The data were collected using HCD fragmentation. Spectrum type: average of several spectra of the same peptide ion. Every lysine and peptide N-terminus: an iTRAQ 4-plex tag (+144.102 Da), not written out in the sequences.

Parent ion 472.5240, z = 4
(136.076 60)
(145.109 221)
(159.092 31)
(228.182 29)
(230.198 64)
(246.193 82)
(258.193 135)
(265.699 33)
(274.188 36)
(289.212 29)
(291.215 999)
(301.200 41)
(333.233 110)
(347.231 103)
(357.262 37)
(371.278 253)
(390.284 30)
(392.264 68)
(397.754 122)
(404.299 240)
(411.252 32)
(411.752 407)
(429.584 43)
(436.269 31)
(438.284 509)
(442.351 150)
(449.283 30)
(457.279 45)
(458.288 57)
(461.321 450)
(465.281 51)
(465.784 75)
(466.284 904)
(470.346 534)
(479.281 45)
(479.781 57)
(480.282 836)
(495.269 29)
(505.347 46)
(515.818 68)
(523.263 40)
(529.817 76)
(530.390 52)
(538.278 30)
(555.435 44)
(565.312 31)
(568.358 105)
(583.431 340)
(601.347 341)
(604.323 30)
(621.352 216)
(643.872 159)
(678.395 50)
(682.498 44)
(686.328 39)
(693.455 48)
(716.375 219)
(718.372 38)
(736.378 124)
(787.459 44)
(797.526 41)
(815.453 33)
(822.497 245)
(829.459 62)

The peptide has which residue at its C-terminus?
Lysine, i.e. K.

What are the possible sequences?
LKYEHVLDYFK
Confidence: 0.99

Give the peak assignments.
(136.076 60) [imm(Y)]
(145.109 221) [intact tag]
(159.092 31) [n/a]
(228.182 29) [n/a]
(230.198 64) [a1]
(246.193 82) [n/a]
(258.193 135) [b1]
(265.699 33) [b2²⁺]
(274.188 36) [y1-NH3]
(289.212 29) [n/a]
(291.215 999) [y1]
(301.200 41) [n/a]
(333.233 110) [n/a]
(347.231 103) [b3²⁺]
(357.262 37) [n/a]
(371.278 253) [n/a]
(390.284 30) [n/a]
(392.264 68) [n/a]
(397.754 122) [n/a]
(404.299 240) [n/a]
(411.252 32) [n/a]
(411.752 407) [b4²⁺]
(429.584 43) [b8³⁺]
(436.269 31) [KY internal]
(438.284 509) [y2]
(442.351 150) [n/a]
(449.283 30) [n/a]
(457.279 45) [n/a]
(458.288 57) [n/a]
(461.321 450) [n/a]
(465.281 51) [n/a]
(465.784 75) [n/a]
(466.284 904) [n/a]
(470.346 534) [n/a]
(479.281 45) [n/a]
(479.781 57) [n/a]
(480.282 836) [b5²⁺]
(495.269 29) [n/a]
(505.347 46) [n/a]
(515.818 68) [n/a]
(523.263 40) [n/a]
(529.817 76) [b6²⁺]
(530.390 52) [b2]
(538.278 30) [n/a]
(555.435 44) [n/a]
(565.312 31) [KYE internal]
(568.358 105) [n/a]
(583.431 340) [n/a]
(601.347 341) [y3]
(604.323 30) [n/a]
(621.352 216) [n/a]
(643.872 159) [b8²⁺]
(678.395 50) [n/a]
(682.498 44) [n/a]
(686.328 39) [n/a]
(693.455 48) [b3]
(716.375 219) [y4]
(718.372 38) [n/a]
(736.378 124) [n/a]
(787.459 44) [n/a]
(797.526 41) [n/a]
(815.453 33) [y10²⁺]
(822.497 245) [b4]
(829.459 62) [y5]

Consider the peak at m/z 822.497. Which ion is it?
The peak at m/z 822.497 belongs to b4, i.e. the first 4 residues (LKYE), charge 1+.

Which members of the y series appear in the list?
y1, y2, y3, y4, y5 and y10.

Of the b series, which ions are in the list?
b1, b2, b3, b4, b5, b6 and b8.